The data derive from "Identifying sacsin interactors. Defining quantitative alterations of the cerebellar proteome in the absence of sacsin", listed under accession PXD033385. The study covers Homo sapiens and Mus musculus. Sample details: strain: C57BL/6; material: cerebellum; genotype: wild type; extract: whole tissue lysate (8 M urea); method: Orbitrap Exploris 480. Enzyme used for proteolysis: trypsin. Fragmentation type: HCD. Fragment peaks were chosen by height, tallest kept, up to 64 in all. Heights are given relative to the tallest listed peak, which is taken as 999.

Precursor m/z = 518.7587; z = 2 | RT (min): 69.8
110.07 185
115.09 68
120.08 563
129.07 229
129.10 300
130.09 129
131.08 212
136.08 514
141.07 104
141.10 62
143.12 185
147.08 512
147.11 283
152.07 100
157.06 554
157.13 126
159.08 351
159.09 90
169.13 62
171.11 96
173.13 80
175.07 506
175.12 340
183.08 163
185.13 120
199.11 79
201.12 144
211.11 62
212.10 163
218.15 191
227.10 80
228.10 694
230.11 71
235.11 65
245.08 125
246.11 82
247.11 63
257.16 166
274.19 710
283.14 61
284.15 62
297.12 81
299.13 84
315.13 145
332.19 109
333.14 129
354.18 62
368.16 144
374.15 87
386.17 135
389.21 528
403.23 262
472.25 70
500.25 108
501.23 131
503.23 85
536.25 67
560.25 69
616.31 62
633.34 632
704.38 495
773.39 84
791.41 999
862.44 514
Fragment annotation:
ion	m/z
y1-H2O	129.10
y1-NH3	130.09
internal SA-CO	131.08
internal SA-H2O	141.07
a2	147.08
y1	147.11
b2-H2O	157.06
internal AI-CO	157.13
internal SA	159.08
b2	175.07
internal AI	185.13
y2-NH3	201.12
internal ASA-H2O	212.10
y2	218.15
b3-H2O	228.10
internal ASA	230.11
b3	246.11
b4-H2O	315.13
y3	332.19
b4	333.14
internal MGNA	374.15
b5-H2O	386.17
y4	389.21
y5-NH3	503.23
y6-NH3	616.31
y6	633.34
y7	704.38
y8-H2O	773.39
y8	791.41
y9	862.44
Assignment: SSASAIMGNAK
Confidence in the match: confident
PTMs: none; Elemental formula: C41H73N13O16S; Cleavages seen: 8 of 10